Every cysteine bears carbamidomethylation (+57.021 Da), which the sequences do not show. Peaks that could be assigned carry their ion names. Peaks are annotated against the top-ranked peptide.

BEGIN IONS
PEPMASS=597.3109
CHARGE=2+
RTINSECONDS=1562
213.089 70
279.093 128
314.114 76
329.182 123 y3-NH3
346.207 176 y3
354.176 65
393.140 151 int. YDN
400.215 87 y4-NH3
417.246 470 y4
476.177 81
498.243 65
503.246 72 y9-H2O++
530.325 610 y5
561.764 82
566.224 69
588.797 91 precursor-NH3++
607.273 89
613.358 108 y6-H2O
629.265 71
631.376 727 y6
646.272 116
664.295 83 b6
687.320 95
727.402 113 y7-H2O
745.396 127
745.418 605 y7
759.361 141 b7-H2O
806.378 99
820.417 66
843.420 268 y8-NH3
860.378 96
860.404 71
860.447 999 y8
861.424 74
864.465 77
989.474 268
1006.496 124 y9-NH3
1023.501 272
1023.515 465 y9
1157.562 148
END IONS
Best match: GLYDNTLAQAK
Estimated probability: 0.99
Modifications: none | Molecular formula: C52H84N14O18 | Share of listed intensity explained: 70% | Bond coverage: 7 of 10

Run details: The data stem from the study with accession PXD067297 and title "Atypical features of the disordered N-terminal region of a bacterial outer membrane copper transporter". The sample under study is from Caulobacter vibrioides NA1000. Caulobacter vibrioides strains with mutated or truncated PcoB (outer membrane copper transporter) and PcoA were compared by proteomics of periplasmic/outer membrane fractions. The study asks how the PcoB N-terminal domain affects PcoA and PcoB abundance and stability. Sample conditions: strain: NA1000; medium: PYE. Digestion enzyme: trypsin. The instrument was timsTOF Pro.